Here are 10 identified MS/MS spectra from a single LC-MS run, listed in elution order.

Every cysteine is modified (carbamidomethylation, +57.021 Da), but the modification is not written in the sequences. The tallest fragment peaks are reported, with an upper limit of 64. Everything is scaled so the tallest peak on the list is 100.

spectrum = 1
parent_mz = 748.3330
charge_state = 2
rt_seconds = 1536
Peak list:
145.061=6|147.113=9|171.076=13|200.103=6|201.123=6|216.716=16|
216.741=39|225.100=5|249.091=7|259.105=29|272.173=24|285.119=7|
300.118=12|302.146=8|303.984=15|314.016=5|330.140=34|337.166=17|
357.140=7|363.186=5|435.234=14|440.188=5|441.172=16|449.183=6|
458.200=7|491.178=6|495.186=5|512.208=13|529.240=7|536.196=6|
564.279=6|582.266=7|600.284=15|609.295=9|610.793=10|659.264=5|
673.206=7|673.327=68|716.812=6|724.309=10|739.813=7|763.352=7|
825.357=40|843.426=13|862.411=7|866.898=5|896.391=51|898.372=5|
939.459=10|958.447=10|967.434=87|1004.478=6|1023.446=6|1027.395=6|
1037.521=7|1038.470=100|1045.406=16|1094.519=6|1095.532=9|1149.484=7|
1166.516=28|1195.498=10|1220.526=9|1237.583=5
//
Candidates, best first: {"SGNAQAAATCEYPR": "confident"}
Chemical formula: C60H94N20O23S
Calculated monoisotopic mass: 1494.6521 Da
Precursor neutral mass: 1494.651 Da
Peak identities: 145.061 = b2; 200.103 = int(AQ); 259.105 = b3; 272.173 = y2; 302.146 = a4; 330.140 = b4; 435.234 = y3; 440.188 = b5-18; 441.172 = b5-17; 458.200 = b5; 512.208 = b6-17; 529.240 = b6; 564.279 = y4; 582.266 = b7-18; 600.284 = b7; 724.309 = y5; 739.813 = prec-17(2+); 825.357 = y6; 896.391 = y7; 967.434 = y8; 1038.470 = y9; 1149.484 = y10-17; 1166.516 = y10; 1220.526 = y11-17; 1237.583 = y11

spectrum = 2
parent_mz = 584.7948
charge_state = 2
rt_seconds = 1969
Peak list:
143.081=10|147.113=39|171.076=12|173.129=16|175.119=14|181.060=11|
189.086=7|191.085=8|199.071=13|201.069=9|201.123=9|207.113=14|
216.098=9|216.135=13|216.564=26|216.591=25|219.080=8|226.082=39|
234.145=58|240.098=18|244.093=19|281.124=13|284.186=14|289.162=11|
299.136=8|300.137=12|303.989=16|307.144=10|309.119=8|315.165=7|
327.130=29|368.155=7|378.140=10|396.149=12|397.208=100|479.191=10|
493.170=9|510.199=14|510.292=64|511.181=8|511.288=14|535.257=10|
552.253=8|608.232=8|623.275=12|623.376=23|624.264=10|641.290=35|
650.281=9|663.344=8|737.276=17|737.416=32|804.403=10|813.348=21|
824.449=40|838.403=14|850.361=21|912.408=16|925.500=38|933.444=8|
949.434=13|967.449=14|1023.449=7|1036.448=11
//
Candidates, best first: {"ENTSNIIYSK": "confident"}
Chemical formula: C50H81N13O19
Calculated monoisotopic mass: 1167.5772 Da
Precursor neutral mass: 1167.575 Da
Peak identities: 147.113 = y1; 171.076 = int(TS-18); 189.086 = int(TS); 216.098 = a2; 216.135 = y2-18; 226.082 = b2-18; 234.145 = y2; 244.093 = b2; 315.165 = int(SNI); 327.130 = b3-18; 397.208 = y3; 510.292 = y4; 623.376 = y5; 641.290 = b6-18; 737.416 = y6; 824.449 = y7; 925.500 = y8

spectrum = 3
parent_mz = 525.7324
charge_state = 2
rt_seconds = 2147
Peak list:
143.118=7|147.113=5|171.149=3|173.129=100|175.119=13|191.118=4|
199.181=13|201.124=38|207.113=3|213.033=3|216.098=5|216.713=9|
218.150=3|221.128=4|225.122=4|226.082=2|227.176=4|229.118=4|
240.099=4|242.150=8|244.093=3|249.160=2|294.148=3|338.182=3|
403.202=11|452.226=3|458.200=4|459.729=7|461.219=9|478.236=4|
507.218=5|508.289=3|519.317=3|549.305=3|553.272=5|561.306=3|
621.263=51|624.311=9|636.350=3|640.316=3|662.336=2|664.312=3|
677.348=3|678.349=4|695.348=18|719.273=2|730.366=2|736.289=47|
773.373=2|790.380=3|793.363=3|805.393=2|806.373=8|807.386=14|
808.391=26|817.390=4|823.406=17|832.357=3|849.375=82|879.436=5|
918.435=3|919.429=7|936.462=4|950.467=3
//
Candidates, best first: {"EQEWMEAK": "fairly confident"}
Chemical formula: C45H67N11O16S
Calculated monoisotopic mass: 1049.4488 Da
Precursor neutral mass: 1049.450 Da
Peak identities: 147.113 = y1; 201.124 = y2-17; 218.150 = y2; 240.099 = b2-18; 461.219 = y7(2+); 478.236 = y4; 664.312 = y5; 793.363 = y6
Another precursor seems to contribute: LLQAATNYR, 2+, precursor 525.29. Ions: 175.119 = y1; 227.176 = b2; 338.182 = y2; 452.226 = y3; 553.272 = y4; 624.311 = y5; 695.348 = y6; 823.406 = y7

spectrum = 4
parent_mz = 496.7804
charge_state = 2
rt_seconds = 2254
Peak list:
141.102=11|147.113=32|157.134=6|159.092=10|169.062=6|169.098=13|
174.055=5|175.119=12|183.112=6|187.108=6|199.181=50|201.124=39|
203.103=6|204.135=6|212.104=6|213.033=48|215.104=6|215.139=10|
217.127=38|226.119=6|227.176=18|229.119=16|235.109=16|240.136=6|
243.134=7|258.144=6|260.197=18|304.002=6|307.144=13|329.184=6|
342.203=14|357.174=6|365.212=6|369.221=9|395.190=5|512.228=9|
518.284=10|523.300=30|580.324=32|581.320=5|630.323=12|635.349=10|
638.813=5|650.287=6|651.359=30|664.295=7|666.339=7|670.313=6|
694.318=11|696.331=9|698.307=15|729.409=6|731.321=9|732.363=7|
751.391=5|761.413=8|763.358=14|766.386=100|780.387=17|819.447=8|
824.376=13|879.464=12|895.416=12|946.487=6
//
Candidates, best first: {"LLDAGPGPPR": "confident"}
Chemical formula: C44H73N13O13
Calculated monoisotopic mass: 991.5451 Da
Precursor neutral mass: 991.546 Da
Peak identities: 175.119 = y1; 199.181 = a2; 212.104 = int(GPG); 226.119 = int(AGP); 227.176 = b2; 342.203 = b3; 369.221 = y3; 523.300 = y5; 580.324 = y6; 651.359 = y7; 766.386 = y8; 879.464 = y9

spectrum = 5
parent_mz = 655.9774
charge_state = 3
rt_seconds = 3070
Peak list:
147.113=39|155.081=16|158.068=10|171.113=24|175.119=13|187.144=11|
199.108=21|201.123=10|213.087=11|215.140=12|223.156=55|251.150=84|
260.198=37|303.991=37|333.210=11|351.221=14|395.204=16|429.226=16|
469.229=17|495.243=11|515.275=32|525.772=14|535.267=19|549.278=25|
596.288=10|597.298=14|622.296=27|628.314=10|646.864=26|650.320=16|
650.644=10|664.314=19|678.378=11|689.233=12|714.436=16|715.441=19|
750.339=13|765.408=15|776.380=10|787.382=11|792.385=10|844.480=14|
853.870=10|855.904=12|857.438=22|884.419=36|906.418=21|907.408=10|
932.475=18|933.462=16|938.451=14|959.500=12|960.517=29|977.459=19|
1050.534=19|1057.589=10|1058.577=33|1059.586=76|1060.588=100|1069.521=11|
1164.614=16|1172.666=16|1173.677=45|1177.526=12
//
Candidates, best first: {"TPGPWLHAEAGGQSSDDIK": "fairly confident"}
Chemical formula: C85H128N24O30
Calculated monoisotopic mass: 1964.9228 Da
Precursor neutral mass: 1964.910 Da
Peak identities: 147.113 = y1; 171.113 = a2; 199.108 = b2; 260.198 = y2; 395.204 = b7(2+); 495.243 = b9(2+); 622.296 = y18(3+); 664.314 = y6; 792.385 = y7; 853.870 = b17(2+); 855.904 = y16(2+); 884.419 = y17(2+); 906.418 = y9; 977.459 = y10; 1177.526 = y12

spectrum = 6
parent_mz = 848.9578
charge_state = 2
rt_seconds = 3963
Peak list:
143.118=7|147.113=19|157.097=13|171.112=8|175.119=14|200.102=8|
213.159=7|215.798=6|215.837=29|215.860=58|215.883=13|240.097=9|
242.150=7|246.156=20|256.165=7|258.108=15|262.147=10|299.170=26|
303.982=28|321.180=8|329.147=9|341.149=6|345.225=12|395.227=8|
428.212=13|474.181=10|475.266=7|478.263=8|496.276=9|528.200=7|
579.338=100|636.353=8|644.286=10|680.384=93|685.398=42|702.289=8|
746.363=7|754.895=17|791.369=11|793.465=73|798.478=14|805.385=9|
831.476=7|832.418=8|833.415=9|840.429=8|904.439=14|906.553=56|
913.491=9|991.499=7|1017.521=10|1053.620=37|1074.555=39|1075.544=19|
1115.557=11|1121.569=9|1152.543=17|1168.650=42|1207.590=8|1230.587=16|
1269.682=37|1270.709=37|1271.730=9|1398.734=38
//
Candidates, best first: {"VAQETDFLITPHVAR": "confident"}
Chemical formula: C76H121N21O23
Calculated monoisotopic mass: 1695.8944 Da
Precursor neutral mass: 1695.901 Da
Peak identities: 143.118 = a2; 171.112 = b2; 175.119 = y1; 200.102 = int(AQ); 240.097 = int(QE-18); 246.156 = y2; 258.108 = int(QE); 299.170 = b3; 329.147 = int(AQE); 345.225 = y3; 428.212 = b4; 474.181 = int(QETD); 579.338 = y5; 644.286 = b6; 680.384 = y6; 754.895 = y13-18(2+); 793.465 = y7; 840.429 = prec-17(2+); 904.439 = b8; 906.553 = y8; 1017.521 = b9; 1053.620 = y9; 1168.650 = y10; 1269.682 = y11; 1398.734 = y12

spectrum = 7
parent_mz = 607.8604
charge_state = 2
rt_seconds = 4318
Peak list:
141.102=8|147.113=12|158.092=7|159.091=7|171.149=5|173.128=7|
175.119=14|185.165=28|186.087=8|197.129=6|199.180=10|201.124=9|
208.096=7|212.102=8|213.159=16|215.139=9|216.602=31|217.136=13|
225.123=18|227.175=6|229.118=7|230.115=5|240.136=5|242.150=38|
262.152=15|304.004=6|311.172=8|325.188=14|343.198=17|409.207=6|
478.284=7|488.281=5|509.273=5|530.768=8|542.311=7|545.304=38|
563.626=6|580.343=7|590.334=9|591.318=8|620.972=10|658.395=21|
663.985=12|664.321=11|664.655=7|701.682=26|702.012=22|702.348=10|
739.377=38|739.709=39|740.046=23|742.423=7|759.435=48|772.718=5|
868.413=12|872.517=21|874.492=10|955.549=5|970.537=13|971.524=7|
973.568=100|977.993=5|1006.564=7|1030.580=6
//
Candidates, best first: {"LQTLTLGLAER": "confident"}
Chemical formula: C53H95N15O17
Calculated monoisotopic mass: 1213.7030 Da
Precursor neutral mass: 1213.706 Da
Peak identities: 158.092 = y1-17; 175.119 = y1; 197.129 = int(TL-18); 212.102 = int(QT-18); 215.139 = int(TL); 225.123 = b2-17; 230.115 = int(QT); 242.150 = b2; 325.188 = b3-18; 343.198 = b3; 478.284 = y9-18(2+); 488.281 = y4; 542.311 = y10-18(2+); 545.304 = y5; 759.435 = y7; 872.517 = y8; 955.549 = y9-18; 973.568 = y9

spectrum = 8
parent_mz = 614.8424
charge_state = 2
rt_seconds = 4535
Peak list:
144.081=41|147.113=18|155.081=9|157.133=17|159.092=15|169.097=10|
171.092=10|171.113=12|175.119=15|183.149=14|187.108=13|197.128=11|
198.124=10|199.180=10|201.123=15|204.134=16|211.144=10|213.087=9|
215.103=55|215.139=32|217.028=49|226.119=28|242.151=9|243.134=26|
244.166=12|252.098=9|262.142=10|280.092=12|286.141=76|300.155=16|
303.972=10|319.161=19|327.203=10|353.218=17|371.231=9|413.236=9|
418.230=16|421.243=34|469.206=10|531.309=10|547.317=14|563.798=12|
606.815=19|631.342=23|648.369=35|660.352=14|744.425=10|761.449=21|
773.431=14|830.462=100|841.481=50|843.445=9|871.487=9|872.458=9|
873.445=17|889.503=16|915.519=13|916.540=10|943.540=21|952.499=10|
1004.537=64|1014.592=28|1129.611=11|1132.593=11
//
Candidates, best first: {"VDAIGLEIVDGK": "confident"}
Chemical formula: C54H93N13O19
Calculated monoisotopic mass: 1227.6711 Da
Precursor neutral mass: 1227.670 Da
Peak identities: 147.113 = y1; 187.108 = a2; 204.134 = y2; 215.103 = b2; 242.151 = int(AIG); 286.141 = b3; 300.155 = int(DAI); 319.161 = y3; 418.230 = y4; 531.309 = y5; 660.352 = y6; 773.431 = y7; 830.462 = y8; 943.540 = y9; 1014.592 = y10; 1129.611 = y11

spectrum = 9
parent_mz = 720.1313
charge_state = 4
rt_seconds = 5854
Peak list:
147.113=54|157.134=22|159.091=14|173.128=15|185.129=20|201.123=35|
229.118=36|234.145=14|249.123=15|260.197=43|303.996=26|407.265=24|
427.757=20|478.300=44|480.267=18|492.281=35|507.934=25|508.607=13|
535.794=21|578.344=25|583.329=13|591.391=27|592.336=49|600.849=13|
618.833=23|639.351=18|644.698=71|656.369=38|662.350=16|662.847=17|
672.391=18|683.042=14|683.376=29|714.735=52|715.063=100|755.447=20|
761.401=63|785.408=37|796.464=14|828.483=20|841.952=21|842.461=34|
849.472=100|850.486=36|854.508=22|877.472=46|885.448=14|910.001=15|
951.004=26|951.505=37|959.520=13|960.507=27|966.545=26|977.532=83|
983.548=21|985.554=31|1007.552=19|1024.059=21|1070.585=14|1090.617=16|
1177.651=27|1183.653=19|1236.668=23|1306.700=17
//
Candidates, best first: {"LAEFKPLWIEEPTSPDDILGHAAISK": "fairly confident"}
Chemical formula: C133H205N31O40
Calculated monoisotopic mass: 2876.4960 Da
Precursor neutral mass: 2876.496 Da
Peak identities: 147.113 = y1; 157.134 = a2; 159.091 = imm(W); 185.129 = b2; 201.123 = y4-17(2+); 234.145 = y2; 507.934 = y15(3+); 618.833 = y12(2+); 639.351 = int(PLWIE); 662.350 = y13(2+); 662.847 = y13(2+)+i; 683.376 = y7; 761.401 = y15(2+); 796.464 = y8; 985.554 = b8; 1007.552 = y10-17; 1236.668 = y12
Another precursor seems to contribute: LDLERKVESLQEEIAFLK, 3+, precursor 720.74. Ions: 229.118 = b2; 260.197 = y2; 407.265 = y3; 478.300 = y4; 591.391 = y5; 849.472 = y7; 854.508 = b7; 977.532 = y8; 983.548 = b8; 1070.585 = b9; 1090.617 = y9; 1177.651 = y10

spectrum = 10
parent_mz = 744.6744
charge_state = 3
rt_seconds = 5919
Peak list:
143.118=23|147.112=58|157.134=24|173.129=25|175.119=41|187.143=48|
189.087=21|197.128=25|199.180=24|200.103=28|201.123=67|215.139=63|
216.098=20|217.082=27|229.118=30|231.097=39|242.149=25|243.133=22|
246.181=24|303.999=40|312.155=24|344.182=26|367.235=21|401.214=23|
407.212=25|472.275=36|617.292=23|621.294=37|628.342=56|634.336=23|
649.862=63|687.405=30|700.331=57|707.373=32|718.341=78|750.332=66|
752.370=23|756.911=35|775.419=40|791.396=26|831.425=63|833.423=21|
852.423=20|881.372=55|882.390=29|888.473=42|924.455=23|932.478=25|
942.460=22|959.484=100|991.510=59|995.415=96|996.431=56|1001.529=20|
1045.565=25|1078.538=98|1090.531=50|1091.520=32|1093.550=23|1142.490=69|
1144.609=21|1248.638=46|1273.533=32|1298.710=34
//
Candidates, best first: {"KMEDLTLQMFNMEDDMLK": "confident"}
Chemical formula: C94H154N22O32S4
Calculated monoisotopic mass: 2230.9982 Da
Precursor neutral mass: 2231.001 Da
Peak identities: 147.112 = y1; 407.212 = b7-18(2+); 617.292 = b5; 621.294 = y5; 700.331 = b6-18; 718.341 = b6; 750.332 = y6; 831.425 = b7; 881.372 = y7; 942.460 = b8-17; 959.484 = b8; 995.415 = y8; 1090.531 = b9; 1142.490 = y9; 1273.533 = y10

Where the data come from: The sample analysed here came from Bos taurus. Recorded for this sample: material: testes parenchyma. Proteins were digested with trypsin. Mass spectrometer: Q Exactive. Fragmentation method: HCD.